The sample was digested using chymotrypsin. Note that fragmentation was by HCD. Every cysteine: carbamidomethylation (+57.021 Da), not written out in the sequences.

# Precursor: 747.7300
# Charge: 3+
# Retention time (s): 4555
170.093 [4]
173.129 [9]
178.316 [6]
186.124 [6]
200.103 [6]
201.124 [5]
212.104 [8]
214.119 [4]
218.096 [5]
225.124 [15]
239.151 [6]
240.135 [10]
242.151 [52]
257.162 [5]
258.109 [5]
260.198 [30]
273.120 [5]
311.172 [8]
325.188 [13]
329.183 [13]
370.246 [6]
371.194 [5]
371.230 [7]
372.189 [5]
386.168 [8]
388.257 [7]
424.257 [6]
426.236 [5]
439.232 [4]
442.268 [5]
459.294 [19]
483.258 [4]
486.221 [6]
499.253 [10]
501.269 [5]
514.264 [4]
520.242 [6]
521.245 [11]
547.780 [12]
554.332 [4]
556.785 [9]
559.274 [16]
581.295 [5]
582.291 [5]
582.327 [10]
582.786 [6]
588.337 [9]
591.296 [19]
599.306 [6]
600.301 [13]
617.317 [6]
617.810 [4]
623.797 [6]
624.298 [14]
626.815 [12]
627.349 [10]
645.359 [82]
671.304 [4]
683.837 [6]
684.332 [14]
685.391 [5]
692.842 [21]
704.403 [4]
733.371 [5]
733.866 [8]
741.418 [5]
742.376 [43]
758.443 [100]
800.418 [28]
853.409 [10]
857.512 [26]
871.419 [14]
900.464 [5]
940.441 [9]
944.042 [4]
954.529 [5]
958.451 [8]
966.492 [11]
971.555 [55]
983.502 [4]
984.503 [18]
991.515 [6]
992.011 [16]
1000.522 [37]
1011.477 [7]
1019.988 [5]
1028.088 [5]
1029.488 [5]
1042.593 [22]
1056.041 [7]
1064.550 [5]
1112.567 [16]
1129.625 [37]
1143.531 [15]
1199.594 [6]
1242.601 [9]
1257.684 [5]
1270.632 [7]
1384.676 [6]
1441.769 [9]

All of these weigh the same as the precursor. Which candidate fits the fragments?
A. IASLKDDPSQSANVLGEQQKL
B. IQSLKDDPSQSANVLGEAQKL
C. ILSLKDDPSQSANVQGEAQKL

B, sequence IQSLKDDPSQSANVLGEAQKL. Matches (b and y ions) = 4 for A, 29 for B and 6 for C.

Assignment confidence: confident, 99%
Assignments: 758.443 (y7+) | 645.359 (y6+) | 971.555 (y9+) | 242.151 (b2+) | 742.376 (b14++) | 1000.522 (y19++) | 1129.625 (y11+) | 260.198 (y2+) | 800.418 (b7+) | 857.512 (y8+) | 1042.593 (y10+) | 692.842 (b13++) | 459.294 (y4+) | 591.296 (b11-H2O++) | 984.503 (b9+) | 992.011 (y19-NH3++) | 1112.567 (b10+) | 225.124 (b2-NH3+) | 684.332 (b13-NH3++) | 329.183 (b3+) | 600.301 (b11++) | 626.815 (b12-H2O++) | 547.780 (b10-H2O++) | 966.492 (b9-H2O+) | 627.349 (y6-H2O+) | 1441.769 (y14+) | 556.785 (b10++) | 588.337 (y5+) | 173.129 (int(SL-CO)) | 386.168 (int(GEAQ)) | 311.172 (b3-H2O+) | 733.866 (b14-NH3++) | 388.257 (y3+) | 1270.632 (b12+) | 1056.041 (y20-NH3++) | 371.230 (y3-NH3+) | 424.257 (b4-H2O+) | 200.103 (int(AQ)) | 683.837 (b13-H2O++) | 370.246 (y3-H2O+) | 991.515 (y19-H2O++) | 186.124 (int(NV-CO)) | 1199.594 (b11+) | 1384.676 (b13+) | 954.529 (y9-NH3+) | 201.124 (int(SL)) | 900.464 (y17++) | 685.391 (b6+) | 257.162 (int(QK)) | 442.268 (b4+) | 372.189 (int(SANV)) | 741.418 (y7-NH3+) | 273.120 (int(SAN)) | 733.371 (b14-H2O++) | 371.194 (int(LGEA)) | 1064.550 (y20++) | 1257.684 (y12+) | 258.109 (int(GEA)) | 214.119 (int(NV))